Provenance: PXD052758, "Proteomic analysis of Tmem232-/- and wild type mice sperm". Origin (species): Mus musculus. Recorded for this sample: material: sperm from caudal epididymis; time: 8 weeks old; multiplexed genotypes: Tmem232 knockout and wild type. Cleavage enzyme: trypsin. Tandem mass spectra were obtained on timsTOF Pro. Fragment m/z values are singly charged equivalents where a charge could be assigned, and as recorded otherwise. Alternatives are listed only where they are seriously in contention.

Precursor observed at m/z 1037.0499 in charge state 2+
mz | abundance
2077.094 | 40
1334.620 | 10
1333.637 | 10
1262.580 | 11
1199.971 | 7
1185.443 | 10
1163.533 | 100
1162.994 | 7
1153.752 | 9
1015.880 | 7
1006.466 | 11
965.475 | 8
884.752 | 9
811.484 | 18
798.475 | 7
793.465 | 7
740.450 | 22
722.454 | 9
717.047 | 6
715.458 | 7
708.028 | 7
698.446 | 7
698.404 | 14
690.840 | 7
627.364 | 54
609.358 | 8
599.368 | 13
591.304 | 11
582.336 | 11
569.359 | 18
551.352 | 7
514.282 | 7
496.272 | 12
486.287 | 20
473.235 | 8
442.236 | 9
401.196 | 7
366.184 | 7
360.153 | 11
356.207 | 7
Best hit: EITGLLLAVPSC(+57.02)DISLTDR
Match confidence: 90%
Monoisotopic mass: 2072.0824 Da
Precursor mass error: +1.4 ppm
Intensity explained: 53%
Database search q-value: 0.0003
From protein: KN motif and ankyrin repeat domain-containing protein 2 (Kank2, Q8BX02)
Protein positions: 778-796
Observed mass: 2072.085 Da
Order not fixed by the main ion series: E1-G4, P10-I14, S15-R19
Assigned peaks:
401.196 → b4
486.287 → a5
496.272 → b5-H2O
514.282 → b5
591.304 → y5
599.368 → a6
609.358 → b6-H2O
627.364 → b6
740.450 → b7
793.465 → b8-H2O
811.484 → b8
1163.533 → y10
1262.580 → y11
1333.637 → y12